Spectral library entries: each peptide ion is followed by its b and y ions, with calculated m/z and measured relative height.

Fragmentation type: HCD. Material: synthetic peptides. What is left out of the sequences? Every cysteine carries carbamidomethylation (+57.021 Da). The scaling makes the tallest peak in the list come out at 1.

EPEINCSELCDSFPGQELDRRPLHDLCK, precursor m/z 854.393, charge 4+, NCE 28
147.1128; 0.12 y1+
227.1026; 0.21 b2+
307.1435; 0.14 y2+
356.1452; 0.07 b3+
398.8890; 0.06 y9+++
420.2275; 0.12 y3+
597.8298; 0.23 y9++
611.9844; 0.25 y15+++
672.3134; 0.05 y5+
690.0179; 0.07 y17+++
728.3602; 0.10 y18+++
781.7038; 0.21 y19+++
785.3975; 0.05 y6+
819.3985; 0.20 y20+++
862.4127; 0.20 y21+++
882.4502; 0.12 y7+
891.4233; 0.22 y22+++
917.4730; 1.00 y15++
944.7669; 0.30 y23+++
959.3775; 0.10 b8+
982.7812; 0.34 y24+++
991.0073; 0.24 y16++
1020.4759; 0.12 y25+++
1034.5233; 0.51 y17++
1092.0367; 0.36 y18++
1172.0521; 0.54 y19++
1194.6525; 0.12 y9+
1228.5941; 0.23 y20++
1293.1154; 0.07 y21++
1336.6315; 0.18 y22++
1416.6467; 0.06 y23++

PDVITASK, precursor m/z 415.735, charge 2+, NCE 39
147.1128; 0.31 y1+
213.0870; 1.00 b2+
234.1448; 0.63 y2+
305.1819; 0.37 y3+
312.1554; 0.42 b3+
406.2296; 0.55 y4+
425.2395; 0.04 b4+
519.3137; 0.21 y5+
526.2871; 0.02 b5+
618.3821; 0.12 y6+
733.4091; 0.17 y7+

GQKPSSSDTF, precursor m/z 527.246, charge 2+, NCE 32
166.0863; 1.00 y1+
186.0873; 0.31 b2+
267.1339; 0.58 y2+
314.1823; 0.07 b3+
382.1609; 0.02 y3+
394.1827; 0.03 b8++
411.2350; 0.03 b4+
444.7065; 0.07 b9++
498.2671; 0.04 b5+
556.2249; 0.01 y5+
585.2991; 0.06 b6+
643.2570; 0.02 y6+
672.3311; 0.08 b7+
740.3098; 0.23 y7+
787.3581; 0.51 b8+
868.4047; 0.32 y8+
888.4058; 0.32 b9+

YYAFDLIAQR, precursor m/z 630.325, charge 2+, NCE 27
175.1190; 0.04 y1+
303.1775; 0.04 y2+
327.1339; 0.45 b2+
374.2146; 0.16 y3+
398.1711; 0.23 b3+
431.7427; 0.01 y7++
467.2613; 0.01 y8++
487.2987; 0.15 y4+
545.2394; 0.01 b4+
548.7929; 0.02 y9++
600.3828; 0.16 y5+
660.2664; 0.02 b5+
715.4097; 0.30 y6+
773.3505; 0.02 b6+
862.4781; 0.42 y7+
886.4345; 0.01 b7+
933.5153; 1.00 y8+
957.4716; 0.01 b8+
1085.5303; 0.01 b9+
1096.5786; 0.10 y9+

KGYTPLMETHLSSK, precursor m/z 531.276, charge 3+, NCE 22
147.1128; 0.21 y1+
234.1448; 0.03 y2+
274.1474; 0.09 b5++
286.1635; 0.10 y5++
321.1768; 0.11 y3+
330.6894; 0.04 b6++
336.6874; 0.24 y6++
401.2087; 0.15 y7++
434.2609; 0.12 y4+
450.2347; 0.12 b4+
460.7310; 0.07 b8++
466.7289; 0.23 y8++
511.2548; 0.07 b9++
547.2875; 0.12 b5+
571.3198; 0.17 y5+
571.7974; 0.39 y10++
579.7842; 0.17 b10++
622.3212; 0.15 y11++
636.3263; 0.12 b11++
660.3715; 0.46 b6+
672.3675; 0.23 y6+
703.8528; 0.08 y12++
723.3583; 0.18 b13++
732.3636; 1.00 y13++
791.4120; 0.20 b7+
801.4101; 0.24 y7+
920.4546; 0.14 b8+
932.4506; 0.18 y8+
1142.5874; 0.05 y10+

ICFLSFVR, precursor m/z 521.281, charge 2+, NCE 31
175.1190; 0.07 y1+
274.1220; 0.27 b2+
274.1874; 0.02 y2+
421.1904; 0.07 b3+
421.2558; 0.05 y3+
464.7391; 0.08 y7++
508.2878; 0.27 y4+
534.2745; 0.01 b4+
621.3719; 0.35 y5+
768.4403; 1.00 y6+
928.4709; 0.43 y7+

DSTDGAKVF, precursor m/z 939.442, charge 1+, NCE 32
393.2496; 0.47 y3+
476.1623; 0.20 b5+
521.3082; 0.18 y5+
547.1995; 0.59 b6+
675.2944; 0.20 b7+
774.3629; 1.00 b8+